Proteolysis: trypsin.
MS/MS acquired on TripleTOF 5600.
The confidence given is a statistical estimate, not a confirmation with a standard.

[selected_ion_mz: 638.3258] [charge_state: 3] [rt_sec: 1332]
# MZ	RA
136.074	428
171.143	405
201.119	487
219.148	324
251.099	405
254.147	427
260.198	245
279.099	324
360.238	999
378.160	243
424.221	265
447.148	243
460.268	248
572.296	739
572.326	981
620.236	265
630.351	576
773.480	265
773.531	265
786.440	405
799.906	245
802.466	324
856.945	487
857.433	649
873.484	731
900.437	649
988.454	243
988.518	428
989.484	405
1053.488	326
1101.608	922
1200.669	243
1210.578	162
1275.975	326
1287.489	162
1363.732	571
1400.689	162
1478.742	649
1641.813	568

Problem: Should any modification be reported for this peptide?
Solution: No, none.

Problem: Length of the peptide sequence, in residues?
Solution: Length: 17 residues.

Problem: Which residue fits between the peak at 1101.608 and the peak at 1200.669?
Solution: The gap equals 99.061 and corresponds to valine (V), which has a residue mass of 99.068.

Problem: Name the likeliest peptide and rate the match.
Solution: ISAYDYVLDSTIPDKGR (almost certain, 99%)

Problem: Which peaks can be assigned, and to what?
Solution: 360.238 = y3, 572.326 = y5, 786.440 = y7, 873.484 = y8, 988.518 = y9, 1101.608 = y10, 1200.669 = y11, 1363.732 = y12, 1478.742 = y13, 1641.813 = y14, 856.945 = y15²⁺, 900.437 = y16²⁺, 254.147 = b3-H2O, 1210.578 = b11-H2O, 279.099 = internal YD, 136.074 = Imm-Y

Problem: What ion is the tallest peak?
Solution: The peak at m/z 360.238 is y3: the last 3 residues (KGR), charge 1+.

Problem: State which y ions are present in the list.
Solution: y3, y5, y7, y8, y9, y10, y11, y12, y13, y14, y15 and y16.

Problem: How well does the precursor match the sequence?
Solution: The deviation from the calculated m/z of 638.3265 is -1.2 ppm.